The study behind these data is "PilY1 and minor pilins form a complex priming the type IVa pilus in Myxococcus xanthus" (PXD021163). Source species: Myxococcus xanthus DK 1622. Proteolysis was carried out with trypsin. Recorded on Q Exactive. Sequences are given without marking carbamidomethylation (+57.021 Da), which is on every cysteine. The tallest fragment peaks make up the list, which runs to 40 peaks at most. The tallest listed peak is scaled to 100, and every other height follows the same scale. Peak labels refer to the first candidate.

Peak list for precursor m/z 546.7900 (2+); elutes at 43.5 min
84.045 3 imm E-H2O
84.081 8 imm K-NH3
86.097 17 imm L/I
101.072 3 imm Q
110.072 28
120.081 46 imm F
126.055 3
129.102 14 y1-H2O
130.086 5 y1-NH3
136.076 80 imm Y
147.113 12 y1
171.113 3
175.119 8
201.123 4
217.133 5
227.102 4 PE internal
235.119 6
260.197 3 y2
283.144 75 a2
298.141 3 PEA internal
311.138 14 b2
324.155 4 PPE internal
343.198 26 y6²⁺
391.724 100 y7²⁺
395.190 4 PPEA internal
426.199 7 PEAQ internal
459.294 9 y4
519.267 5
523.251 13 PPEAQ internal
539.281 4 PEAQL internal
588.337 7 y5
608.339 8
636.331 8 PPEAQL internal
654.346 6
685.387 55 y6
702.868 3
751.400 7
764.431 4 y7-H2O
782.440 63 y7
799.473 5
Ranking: {"YFPPEAQLK": 0.99}
Modified residues: none
Precursor error: +0.3 ppm
Explained intensity: 87%
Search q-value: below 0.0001
Protein: Peptidase, M16 (Pitrilysin) family (MXAN_1624, Q1DBU7)
Position in protein: 206-214
Neutral mass: 1091.565 Da
Order not fixed by the main ion series: Y1-F2, A6-Q7